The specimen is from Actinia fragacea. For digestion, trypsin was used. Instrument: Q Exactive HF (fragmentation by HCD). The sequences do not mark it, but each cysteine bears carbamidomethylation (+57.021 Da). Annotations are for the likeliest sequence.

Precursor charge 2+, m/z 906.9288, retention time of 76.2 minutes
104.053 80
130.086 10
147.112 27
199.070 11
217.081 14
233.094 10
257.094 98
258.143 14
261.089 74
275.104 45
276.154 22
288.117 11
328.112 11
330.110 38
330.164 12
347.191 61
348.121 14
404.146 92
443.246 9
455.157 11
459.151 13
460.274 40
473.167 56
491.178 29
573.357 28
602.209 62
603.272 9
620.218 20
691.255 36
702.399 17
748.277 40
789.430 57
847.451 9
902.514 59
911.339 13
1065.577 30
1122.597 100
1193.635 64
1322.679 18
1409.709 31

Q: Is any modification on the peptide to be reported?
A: Yes (acetylation on the N-terminus).

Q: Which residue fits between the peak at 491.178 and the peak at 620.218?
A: The interval measures 129.040 and matches glutamate (E), residue mass 129.043.

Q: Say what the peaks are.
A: [(147.112, "y1"), (276.154, "y2"), (347.191, "y3"), (460.274, "y4"), (573.357, "y5"), (702.399, "y6"), (789.430, "y7"), (902.514, "y8"), (1065.577, "y9"), (1122.597, "y10"), (1193.635, "y11"), (1322.679, "y12"), (1409.709, "y13"), (275.104, "b2"), (404.146, "b3"), (491.178, "b4"), (620.218, "b5"), (691.255, "b6"), (748.277, "b7"), (911.339, "b8"), (130.086, "y1-17"), (258.143, "y2-18"), (330.164, "y3-17"), (443.246, "y4-17"), (257.094, "b2-18"), (473.167, "b4-18"), (602.209, "b5-18"), (199.070, "ES-18 internal"), (217.081, "ES internal"), (233.094, "ME-28 internal"), (261.089, "ME internal"), (288.117, "SEA internal"), (330.110, "MES-18 internal"), (348.121, "MES internal"), (104.053, "imm. M")]

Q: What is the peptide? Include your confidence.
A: [Acetyl]-TMESEAGYLSELLAEK
Match confidence: 0.99

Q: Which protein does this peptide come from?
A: KH domain-containing, RNA-binding, signal transduction-associated protein 2-like isoform X1 (LOC116292631, A0A6P8HJ11, Actinia tenebrosa), residues 2 to 17.

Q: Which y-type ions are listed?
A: y1, y2, y3, y4, y5, y6, y7, y8, y9, y10, y11, y12 and y13.

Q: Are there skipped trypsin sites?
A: No.